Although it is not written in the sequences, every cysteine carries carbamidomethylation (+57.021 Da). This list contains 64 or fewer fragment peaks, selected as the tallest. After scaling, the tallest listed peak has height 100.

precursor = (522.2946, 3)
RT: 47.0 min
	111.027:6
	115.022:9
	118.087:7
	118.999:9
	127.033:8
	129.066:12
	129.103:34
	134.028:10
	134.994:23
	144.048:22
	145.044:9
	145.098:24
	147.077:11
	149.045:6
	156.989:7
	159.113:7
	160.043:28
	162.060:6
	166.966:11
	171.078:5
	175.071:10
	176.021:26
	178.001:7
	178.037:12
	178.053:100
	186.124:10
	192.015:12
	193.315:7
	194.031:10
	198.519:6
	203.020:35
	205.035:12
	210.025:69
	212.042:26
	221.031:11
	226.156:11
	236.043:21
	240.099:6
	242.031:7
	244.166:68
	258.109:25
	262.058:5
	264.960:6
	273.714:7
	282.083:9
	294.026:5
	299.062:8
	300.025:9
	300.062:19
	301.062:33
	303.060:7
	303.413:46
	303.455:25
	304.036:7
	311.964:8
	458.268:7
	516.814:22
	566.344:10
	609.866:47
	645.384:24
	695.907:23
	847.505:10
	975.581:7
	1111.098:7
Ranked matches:
* SSTASVGKFQSKLPK (0.99)
Mods: none; Chemical formula: C69H117N19O22; Theoretical neutral mass: 1563.8621 Da; Share of listed intensity explained: 27%; Organism: Drosophila virilis
Annotated peaks:
ion	m/z
y1-H2O+	129.10
a2+	147.08
b2+	175.07
y2-H2O+	226.16
y2+	244.17
b3-H2O+	258.11
y9++	516.81
y10++	566.34
y11++	609.87
y12++	645.38
y13++	695.91
y7+	847.51

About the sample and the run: Organism of origin: Drosophila virilis. The study asks how the dosage compensation complex selects X-chromosome binding sites in Drosophila virilis compared with D. melanogaster. FLAG-tagged virilis MSL2 was affinity-purified and its interacting proteins identified by label-free mass spectrometry against FLAG-only control pull-downs, with 4 biological replicates each. The sample: treatment: FLAG-only control pull-down; extract: anti-FLAG affinity purification, on-bead tryptic digest. Proteins were digested with trypsin. Spectra from Q Exactive HF, fragmentation method HCD.